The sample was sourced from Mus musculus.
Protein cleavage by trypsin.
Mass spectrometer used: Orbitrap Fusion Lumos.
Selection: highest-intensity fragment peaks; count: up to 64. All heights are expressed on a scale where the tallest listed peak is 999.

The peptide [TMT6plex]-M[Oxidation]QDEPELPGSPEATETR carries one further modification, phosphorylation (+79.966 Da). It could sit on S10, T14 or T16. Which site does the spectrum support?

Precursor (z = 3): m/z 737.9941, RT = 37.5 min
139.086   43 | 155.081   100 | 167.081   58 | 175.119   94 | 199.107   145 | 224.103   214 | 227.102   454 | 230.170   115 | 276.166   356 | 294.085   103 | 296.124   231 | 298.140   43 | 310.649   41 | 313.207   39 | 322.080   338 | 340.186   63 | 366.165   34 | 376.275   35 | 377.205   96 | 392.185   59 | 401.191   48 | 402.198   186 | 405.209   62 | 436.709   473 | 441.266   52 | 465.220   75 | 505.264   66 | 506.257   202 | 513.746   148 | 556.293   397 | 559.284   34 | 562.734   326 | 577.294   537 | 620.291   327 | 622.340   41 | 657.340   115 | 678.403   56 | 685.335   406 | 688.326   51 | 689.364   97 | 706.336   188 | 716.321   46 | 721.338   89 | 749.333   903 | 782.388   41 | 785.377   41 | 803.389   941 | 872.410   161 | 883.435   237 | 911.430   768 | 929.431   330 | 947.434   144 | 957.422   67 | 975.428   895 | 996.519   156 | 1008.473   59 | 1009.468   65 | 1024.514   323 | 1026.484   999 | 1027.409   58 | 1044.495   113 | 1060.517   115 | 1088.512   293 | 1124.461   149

The site is S10, and the peptide is written [TMT6plex]-M[Oxidation]QDEPELPGS[Phospho]PEATETR. y4 at 506.257, y5 at 577.294 and y7 at 803.389 can be explained by S10 but not by T14. y2 at 276.166, y5 at 577.294 and y7 at 803.389: consistent with S10, not with T16.

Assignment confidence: 0.99
Explained peaks: internal PG 155.081; y1 175.119; internal EP-CO 199.107; internal EP 227.102; cleaved tag 230.170; y2 276.166; internal PEA 298.140; internal PGS[Phospho] 322.080; internal PEL 340.186; b1 377.205; y7²⁺ 402.198; y3 405.209; y8-H3PO4²⁺ 436.709; b2-CH4SO 441.266; y9-H3PO4²⁺ 465.220; b2 505.264; y4 506.257; y10-H3PO4²⁺ 513.746; b3-CH4SO 556.293; y5-H2O 559.284; y10²⁺ 562.734; y5 577.294; b3 620.291; b4-CH4SO 685.335; y6-H2O 688.326; y6 706.336; a4 721.338; b4 749.333; b5-CH4SO 782.388; y7-H2O 785.377; y7 803.389; y8-H3PO4 872.410; b6-CH4SO 911.430; y9-H3PO4 929.431; a6 947.434; b6-H2O 957.422; b6 975.428; b7-CH4SO 1024.514; y10-H3PO4 1026.484; y9 1027.409; a7 1060.517; b7 1088.512; y10 1124.461